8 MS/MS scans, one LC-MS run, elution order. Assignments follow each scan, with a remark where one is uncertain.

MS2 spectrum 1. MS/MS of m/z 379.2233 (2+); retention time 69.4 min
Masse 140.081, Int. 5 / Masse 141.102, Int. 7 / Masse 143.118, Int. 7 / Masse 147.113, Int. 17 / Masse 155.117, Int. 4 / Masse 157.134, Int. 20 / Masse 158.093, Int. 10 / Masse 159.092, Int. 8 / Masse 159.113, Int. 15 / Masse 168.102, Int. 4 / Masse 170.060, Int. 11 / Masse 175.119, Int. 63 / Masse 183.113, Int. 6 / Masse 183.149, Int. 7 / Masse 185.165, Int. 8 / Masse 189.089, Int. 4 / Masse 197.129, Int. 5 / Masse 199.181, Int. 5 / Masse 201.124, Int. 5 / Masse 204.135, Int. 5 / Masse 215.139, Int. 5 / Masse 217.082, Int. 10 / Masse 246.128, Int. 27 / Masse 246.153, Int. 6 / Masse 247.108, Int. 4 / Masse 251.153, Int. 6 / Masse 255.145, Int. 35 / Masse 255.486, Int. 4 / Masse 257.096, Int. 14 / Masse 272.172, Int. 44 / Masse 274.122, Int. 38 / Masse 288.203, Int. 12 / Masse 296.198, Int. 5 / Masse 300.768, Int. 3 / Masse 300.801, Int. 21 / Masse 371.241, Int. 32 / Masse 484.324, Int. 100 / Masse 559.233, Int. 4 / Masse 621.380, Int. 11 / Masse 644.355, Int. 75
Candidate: none found

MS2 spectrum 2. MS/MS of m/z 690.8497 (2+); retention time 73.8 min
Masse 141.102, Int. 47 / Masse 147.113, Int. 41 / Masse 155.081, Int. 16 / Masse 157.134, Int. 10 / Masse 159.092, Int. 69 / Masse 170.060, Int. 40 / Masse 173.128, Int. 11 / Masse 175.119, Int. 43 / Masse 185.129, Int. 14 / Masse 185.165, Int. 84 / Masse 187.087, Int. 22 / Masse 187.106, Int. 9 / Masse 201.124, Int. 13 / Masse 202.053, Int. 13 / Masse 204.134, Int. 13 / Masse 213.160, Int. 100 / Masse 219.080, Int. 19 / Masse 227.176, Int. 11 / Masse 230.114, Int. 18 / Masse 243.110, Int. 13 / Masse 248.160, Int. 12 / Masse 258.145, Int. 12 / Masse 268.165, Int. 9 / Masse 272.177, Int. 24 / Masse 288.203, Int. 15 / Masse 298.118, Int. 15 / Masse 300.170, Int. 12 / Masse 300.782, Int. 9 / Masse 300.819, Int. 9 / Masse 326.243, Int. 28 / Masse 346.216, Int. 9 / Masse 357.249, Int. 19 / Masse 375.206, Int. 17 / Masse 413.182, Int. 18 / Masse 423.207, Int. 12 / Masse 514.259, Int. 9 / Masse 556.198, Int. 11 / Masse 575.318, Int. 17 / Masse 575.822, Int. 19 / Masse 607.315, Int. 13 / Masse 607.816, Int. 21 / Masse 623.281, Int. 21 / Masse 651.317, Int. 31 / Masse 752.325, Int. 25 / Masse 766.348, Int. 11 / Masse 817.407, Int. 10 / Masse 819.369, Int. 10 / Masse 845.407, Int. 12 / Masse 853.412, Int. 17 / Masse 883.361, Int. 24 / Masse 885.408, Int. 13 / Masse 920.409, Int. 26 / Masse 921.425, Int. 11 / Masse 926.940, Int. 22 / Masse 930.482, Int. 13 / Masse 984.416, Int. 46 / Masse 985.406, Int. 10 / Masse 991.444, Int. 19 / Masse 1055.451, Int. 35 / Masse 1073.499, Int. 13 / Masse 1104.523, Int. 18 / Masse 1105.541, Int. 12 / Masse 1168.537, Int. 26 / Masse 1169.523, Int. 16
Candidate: no confident match

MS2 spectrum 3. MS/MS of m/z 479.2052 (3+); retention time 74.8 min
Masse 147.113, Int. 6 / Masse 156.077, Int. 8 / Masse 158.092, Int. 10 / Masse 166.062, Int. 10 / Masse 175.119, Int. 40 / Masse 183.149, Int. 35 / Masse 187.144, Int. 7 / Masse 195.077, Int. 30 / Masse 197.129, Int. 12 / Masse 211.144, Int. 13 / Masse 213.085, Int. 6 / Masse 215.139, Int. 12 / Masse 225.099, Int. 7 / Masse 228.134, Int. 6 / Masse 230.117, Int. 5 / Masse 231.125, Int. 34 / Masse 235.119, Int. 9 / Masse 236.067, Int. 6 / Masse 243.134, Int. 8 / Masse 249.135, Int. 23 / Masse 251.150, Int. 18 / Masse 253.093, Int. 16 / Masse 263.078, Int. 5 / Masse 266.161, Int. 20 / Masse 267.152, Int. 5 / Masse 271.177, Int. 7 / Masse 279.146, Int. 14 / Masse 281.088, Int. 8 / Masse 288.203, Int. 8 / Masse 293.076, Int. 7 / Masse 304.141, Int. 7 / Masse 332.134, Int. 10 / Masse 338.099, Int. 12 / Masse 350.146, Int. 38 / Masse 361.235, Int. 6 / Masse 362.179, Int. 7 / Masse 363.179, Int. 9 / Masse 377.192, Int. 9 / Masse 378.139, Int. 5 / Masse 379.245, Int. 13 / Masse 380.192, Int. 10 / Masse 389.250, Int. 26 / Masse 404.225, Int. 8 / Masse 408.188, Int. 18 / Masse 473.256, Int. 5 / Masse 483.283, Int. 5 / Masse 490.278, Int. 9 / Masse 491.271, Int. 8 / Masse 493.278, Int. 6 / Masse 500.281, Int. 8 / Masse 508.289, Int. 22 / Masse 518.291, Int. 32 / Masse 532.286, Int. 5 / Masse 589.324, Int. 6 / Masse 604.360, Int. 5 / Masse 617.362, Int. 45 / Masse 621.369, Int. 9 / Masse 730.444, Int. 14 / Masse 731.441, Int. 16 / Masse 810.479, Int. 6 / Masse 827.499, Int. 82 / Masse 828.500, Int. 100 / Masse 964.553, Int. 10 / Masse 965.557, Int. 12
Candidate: unassigned

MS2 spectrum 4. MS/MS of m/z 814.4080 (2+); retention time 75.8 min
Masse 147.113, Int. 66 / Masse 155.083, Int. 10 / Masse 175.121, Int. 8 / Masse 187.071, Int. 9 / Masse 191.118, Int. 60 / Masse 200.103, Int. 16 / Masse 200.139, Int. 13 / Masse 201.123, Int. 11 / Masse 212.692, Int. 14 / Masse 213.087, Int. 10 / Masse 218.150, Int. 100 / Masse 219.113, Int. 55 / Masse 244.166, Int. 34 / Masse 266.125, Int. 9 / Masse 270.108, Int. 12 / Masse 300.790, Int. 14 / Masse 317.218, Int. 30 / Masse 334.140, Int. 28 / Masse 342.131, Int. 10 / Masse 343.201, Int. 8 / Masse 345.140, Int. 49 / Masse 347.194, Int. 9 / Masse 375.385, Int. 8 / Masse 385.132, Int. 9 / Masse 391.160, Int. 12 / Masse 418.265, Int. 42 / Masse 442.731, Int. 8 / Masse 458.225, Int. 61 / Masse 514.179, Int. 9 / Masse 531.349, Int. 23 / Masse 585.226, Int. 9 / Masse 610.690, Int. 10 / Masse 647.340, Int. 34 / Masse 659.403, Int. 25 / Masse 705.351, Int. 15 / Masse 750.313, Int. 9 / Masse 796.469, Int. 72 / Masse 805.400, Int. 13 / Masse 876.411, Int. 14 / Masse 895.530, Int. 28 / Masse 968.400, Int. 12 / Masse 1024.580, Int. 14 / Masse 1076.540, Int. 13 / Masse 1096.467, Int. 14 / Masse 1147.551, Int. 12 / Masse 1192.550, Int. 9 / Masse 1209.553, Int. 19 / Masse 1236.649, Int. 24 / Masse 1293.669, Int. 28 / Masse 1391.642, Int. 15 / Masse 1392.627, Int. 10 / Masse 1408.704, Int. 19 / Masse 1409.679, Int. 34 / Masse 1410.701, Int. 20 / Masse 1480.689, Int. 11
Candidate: not identified

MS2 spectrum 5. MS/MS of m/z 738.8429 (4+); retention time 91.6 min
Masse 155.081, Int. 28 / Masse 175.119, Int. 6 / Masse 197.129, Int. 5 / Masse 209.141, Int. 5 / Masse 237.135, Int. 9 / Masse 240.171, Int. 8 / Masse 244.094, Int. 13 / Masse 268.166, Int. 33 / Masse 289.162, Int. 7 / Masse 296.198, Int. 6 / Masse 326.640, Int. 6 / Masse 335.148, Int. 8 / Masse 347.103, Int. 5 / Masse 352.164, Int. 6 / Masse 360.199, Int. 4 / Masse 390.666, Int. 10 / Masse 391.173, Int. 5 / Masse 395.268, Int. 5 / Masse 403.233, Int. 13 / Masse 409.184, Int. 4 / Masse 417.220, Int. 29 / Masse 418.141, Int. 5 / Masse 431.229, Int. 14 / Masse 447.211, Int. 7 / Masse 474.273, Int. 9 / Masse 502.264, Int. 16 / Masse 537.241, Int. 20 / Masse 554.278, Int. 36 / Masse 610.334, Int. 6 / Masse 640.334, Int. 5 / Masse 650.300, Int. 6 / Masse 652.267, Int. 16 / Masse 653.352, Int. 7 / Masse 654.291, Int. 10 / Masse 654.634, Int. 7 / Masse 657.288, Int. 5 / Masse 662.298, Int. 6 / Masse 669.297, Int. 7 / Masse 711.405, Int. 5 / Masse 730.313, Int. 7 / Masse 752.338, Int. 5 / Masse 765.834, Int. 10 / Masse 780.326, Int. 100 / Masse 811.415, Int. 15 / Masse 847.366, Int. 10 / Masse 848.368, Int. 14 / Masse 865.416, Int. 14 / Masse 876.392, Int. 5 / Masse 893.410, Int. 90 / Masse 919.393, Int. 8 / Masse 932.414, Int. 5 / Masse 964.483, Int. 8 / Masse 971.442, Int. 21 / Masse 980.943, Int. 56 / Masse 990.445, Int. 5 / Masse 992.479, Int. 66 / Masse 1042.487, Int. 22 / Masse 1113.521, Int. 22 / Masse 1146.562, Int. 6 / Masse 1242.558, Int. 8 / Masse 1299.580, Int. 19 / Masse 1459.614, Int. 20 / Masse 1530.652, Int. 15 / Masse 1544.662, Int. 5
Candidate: no peptide assigned

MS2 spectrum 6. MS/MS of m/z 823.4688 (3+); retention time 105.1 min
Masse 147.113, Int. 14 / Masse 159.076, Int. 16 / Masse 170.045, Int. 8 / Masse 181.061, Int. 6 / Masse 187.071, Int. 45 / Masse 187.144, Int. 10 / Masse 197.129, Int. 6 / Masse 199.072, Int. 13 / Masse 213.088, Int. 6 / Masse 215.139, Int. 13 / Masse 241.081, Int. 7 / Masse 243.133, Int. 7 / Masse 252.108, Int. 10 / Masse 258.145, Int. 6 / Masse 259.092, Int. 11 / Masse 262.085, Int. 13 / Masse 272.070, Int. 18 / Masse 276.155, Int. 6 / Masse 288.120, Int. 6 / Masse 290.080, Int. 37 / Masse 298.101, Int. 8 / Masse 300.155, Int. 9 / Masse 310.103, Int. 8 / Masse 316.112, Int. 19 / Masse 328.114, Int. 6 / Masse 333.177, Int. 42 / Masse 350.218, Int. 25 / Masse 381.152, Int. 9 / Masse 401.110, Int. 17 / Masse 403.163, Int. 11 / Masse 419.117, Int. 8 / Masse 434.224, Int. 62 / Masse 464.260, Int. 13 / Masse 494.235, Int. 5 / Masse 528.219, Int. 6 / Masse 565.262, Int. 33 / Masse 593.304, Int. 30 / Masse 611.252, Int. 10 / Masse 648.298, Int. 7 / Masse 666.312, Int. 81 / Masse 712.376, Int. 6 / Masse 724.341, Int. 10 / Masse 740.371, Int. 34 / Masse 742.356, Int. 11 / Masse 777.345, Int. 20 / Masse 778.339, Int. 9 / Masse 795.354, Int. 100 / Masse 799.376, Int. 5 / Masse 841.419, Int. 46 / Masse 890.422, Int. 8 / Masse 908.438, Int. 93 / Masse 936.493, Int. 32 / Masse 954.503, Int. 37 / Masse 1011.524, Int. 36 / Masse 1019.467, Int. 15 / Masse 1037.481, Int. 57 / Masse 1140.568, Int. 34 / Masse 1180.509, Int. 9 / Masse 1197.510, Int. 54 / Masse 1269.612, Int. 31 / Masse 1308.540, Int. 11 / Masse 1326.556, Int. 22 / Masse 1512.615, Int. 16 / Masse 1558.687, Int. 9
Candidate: no reliable match
Part of the spectrum fits: VIHNEFTLGEEC[+57.0215]ELETMTGEK/3 at m/z 822.71, with y1 147.11, y2 276.16, y3 333.18, b3 350.22, y4 434.22, b4 464.26, y5 565.26, b5 593.30, y6 666.31, b6 740.37, y7 795.35, b7 841.42, y8 908.44, b8 954.50, b9 1011.52, y9 1037.48, b10 1140.57, y10 1197.51, b11 1269.61, y11 1326.56, y13 1512.62, b13 1558.69

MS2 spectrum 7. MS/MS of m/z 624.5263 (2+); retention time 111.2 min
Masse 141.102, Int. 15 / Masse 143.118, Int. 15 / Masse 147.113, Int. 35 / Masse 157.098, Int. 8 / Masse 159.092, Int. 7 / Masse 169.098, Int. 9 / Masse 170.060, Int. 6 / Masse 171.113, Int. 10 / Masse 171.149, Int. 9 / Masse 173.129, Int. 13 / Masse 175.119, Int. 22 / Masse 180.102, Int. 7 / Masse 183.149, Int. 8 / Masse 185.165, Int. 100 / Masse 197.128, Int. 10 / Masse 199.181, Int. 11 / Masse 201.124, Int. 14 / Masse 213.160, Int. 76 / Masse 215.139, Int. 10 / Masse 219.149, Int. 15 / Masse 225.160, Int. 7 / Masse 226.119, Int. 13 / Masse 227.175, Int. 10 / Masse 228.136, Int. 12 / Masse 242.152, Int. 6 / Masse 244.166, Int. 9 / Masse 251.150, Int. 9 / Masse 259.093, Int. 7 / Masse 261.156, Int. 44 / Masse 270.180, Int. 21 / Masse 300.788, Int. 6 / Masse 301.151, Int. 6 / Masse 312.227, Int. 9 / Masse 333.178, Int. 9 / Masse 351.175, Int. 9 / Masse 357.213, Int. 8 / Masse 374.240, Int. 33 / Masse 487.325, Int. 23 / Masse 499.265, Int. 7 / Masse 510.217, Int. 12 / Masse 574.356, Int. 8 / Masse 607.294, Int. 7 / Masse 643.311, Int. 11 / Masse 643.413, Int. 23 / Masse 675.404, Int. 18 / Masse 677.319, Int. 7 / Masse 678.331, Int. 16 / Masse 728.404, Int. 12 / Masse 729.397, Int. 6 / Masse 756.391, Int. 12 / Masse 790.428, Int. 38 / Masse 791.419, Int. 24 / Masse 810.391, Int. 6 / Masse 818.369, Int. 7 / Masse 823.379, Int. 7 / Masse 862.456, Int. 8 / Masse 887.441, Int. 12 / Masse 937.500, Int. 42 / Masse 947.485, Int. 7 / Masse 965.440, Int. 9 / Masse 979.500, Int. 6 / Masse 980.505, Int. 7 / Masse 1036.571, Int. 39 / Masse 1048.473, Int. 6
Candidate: none found
Part of the spectrum fits: LVVFDTSLQVK/2 at m/z 624.86, with y1 147.11, b2 213.16, b3 312.23, y3 374.24, y4 487.33, y5 574.36, y6 675.40, y7 790.43, y8 937.50, y9 1036.57

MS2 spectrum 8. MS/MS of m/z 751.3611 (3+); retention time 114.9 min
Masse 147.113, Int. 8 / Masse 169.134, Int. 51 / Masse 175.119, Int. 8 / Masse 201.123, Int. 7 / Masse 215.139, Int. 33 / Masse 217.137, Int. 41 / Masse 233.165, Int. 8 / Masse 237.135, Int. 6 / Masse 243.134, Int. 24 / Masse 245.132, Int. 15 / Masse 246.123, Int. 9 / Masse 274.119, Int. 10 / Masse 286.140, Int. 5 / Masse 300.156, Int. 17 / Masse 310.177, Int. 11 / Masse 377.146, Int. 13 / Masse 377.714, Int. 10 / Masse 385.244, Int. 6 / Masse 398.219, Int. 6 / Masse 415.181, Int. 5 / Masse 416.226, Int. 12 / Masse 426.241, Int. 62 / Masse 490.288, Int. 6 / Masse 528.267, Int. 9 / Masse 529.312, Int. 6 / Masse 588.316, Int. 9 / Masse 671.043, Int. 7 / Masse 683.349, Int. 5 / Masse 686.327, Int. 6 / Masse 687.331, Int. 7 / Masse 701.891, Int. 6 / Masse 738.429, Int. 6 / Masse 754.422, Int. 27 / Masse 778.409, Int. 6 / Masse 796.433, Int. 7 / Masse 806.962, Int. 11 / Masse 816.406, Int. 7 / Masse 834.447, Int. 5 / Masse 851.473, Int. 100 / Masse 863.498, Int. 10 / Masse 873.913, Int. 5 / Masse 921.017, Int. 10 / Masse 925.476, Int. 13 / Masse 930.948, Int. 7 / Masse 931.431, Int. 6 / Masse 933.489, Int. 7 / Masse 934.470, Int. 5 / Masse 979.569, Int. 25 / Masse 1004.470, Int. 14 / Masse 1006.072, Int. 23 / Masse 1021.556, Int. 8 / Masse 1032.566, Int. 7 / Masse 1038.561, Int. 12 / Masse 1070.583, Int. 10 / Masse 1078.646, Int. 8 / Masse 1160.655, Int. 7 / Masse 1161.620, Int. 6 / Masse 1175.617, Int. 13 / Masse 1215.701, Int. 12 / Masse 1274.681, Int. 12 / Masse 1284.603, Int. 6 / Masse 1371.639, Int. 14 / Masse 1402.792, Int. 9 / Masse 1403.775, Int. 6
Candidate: unassigned
Part of the spectrum fits: IEGLDIHFIHVKPPQLPSGR/3 at m/z 751.76, with y1 175.12, b2 243.13, b3 300.16, y4 416.23, b5 528.27, y5 529.31, y7 754.42, b7 778.41, y8 851.47, b8 925.48, y9 979.57, b9 1038.56, b10 1175.62, y11 1215.70, b11 1274.68, b12 1402.79

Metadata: Sample from Rattus norvegicus. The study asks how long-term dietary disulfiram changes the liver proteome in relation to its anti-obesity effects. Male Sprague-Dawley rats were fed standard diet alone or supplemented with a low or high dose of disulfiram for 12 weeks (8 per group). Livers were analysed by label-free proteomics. Conditions of this sample: strain: Sprague-Dawley; material: liver; treatment: disulfiram; dose: 100 mg/kg body weight; medium: standard diet; time: 12 weeks. The digest was prepared with trypsin. Instrument: Q Exactive, HCD.